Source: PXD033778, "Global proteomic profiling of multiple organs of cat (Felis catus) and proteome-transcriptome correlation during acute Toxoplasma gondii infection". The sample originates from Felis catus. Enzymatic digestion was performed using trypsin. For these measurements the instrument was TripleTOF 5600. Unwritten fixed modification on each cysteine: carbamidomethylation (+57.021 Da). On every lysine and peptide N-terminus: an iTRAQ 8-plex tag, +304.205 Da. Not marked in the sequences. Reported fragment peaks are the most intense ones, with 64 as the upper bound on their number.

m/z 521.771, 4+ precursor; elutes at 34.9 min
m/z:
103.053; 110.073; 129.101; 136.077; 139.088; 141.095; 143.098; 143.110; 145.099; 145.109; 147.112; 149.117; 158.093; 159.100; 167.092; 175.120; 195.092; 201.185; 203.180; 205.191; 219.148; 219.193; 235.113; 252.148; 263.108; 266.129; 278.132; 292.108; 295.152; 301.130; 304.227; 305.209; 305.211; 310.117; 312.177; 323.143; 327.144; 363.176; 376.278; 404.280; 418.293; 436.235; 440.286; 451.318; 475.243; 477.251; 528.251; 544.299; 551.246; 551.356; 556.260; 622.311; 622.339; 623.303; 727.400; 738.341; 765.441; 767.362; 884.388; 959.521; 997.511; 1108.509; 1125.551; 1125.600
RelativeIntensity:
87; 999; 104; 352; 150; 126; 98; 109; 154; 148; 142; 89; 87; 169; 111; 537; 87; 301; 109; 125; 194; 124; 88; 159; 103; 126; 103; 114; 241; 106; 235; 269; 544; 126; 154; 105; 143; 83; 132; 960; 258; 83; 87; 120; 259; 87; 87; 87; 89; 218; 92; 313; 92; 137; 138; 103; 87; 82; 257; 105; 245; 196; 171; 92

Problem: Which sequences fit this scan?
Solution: VFVDGHQLFDFYHR (prob. 99%)

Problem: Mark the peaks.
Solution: 110.07 is imm(H); 404.28 is b1; 305.21 is cleaved tag; 175.12 is y1; 136.08 is imm(Y); 622.31 is y4; 475.24 is y3; 884.39 is y6; 295.15 is y2-NH3; 551.36 is b2; 1108.51 is y8-NH3; 1125.55 is y8; 312.18 is y2; 623.30 is y9-NH3^2; 310.12 is internal-DGH; 301.13 is internal-YH; 323.14 is internal-GHQ; 959.52 is b6; 158.09 is y1-NH3; 544.30 is b7^2; 765.44 is b4; 767.36 is y12^2

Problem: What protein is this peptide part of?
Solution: Galectin (A0ABI7ZK00), residues 350 to 363.

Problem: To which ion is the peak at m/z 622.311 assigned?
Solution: Peak m/z 622.311 -> y4: the last 4 residues (FYHR), charge 1+.

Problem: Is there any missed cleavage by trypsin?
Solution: No.